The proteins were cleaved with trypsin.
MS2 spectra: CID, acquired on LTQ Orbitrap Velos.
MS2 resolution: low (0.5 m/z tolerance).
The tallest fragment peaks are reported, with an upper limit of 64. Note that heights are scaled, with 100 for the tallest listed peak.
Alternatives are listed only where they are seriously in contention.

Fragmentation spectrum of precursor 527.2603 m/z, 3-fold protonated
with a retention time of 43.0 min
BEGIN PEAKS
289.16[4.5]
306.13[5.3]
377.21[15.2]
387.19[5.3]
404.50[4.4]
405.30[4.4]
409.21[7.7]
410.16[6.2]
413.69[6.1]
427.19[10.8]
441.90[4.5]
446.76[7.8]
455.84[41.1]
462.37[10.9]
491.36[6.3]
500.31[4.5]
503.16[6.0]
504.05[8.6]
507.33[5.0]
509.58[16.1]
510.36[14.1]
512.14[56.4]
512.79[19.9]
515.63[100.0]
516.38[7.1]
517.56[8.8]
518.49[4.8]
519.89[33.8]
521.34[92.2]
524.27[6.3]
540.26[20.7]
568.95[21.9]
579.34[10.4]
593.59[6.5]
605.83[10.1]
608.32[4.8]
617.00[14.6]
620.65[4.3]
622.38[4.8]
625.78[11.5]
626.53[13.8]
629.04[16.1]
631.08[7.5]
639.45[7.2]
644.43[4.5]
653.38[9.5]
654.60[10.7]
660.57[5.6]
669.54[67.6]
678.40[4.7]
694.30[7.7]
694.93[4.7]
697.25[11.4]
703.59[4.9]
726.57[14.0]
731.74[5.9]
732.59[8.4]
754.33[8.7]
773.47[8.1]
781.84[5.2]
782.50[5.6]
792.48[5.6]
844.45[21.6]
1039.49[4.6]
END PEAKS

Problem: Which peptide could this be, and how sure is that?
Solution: QNSNLLRDDFAMR
Probability correct: 0.99
Also possible: none close

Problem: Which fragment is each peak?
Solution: parent-H2O+++ (521.34); y11++ (669.54); y8++ (512.14); y7++ (455.84); b9-H2O++ (519.89); y9++ (568.95); b5-NH3+ (540.26); b11-H2O++ (629.04); y3+ (377.21); y10-H2O++ (617.00); y12++ (726.57); y10++ (625.78); b8-H2O++ (462.37); b4-NH3+ (427.19); y6+ (754.33); y5+ (639.45); y4+ (524.27); b7++ (413.69); y2+ (306.13); y2-NH3+ (289.16)

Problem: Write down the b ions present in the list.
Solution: b7.

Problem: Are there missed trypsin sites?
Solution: 1 skipped, after R7.